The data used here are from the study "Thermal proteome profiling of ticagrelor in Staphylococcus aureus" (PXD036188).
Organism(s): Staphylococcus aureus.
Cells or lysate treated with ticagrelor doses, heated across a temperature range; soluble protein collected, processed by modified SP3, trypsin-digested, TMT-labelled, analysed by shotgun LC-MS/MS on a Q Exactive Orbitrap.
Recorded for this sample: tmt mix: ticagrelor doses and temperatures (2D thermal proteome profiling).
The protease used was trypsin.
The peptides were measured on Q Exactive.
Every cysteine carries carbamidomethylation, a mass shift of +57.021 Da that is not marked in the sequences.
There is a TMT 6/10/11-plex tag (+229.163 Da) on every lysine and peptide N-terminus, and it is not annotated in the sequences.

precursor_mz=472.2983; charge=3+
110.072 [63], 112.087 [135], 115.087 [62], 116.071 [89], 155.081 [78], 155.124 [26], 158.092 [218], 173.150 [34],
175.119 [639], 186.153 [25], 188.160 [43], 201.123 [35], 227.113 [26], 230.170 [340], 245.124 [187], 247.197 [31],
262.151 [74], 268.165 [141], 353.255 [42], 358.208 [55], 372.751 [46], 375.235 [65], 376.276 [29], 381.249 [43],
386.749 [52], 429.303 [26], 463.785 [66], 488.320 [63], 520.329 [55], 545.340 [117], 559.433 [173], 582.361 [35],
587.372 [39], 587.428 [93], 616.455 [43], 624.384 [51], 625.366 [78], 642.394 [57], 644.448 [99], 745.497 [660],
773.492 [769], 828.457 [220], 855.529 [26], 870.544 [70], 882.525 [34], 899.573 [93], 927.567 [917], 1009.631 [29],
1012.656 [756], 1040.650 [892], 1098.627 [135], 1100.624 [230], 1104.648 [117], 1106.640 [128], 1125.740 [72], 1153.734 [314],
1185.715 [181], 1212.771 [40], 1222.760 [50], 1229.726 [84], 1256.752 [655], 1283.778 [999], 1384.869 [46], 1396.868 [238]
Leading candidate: KGEPGLLSR (leaning) / KGEPGLISR (doubtful)
Marked peaks, taking the likeliest candidate: {"112.087": "immonium R-NH3", "155.081": "int PG", "158.092": "y1-NH3+", "175.119": "y1+", "201.123": "int LS", "230.170": "whole tag", "245.124": "y2-NH3+", "262.151": "y2+", "268.165": "int PGL", "358.208": "y3-NH3+", "375.235": "y3+", "381.249": "int PGLL", "488.320": "y4+", "545.340": "y5+", "559.433": "a1+", "587.428": "b1+", "616.455": "a2+", "624.384": "y6-H2O+", "625.366": "y6-NH3+", "642.394": "y6+", "644.448": "b2+", "745.497": "a3+", "773.492": "b3+", "828.457": "y8+", "870.544": "b4+", "899.573": "a5+", "927.567": "b5+", "1012.656": "a6+", "1040.650": "b6+", "1125.740": "a7+", "1153.734": "b7+", "1222.760": "b8-H2O+"}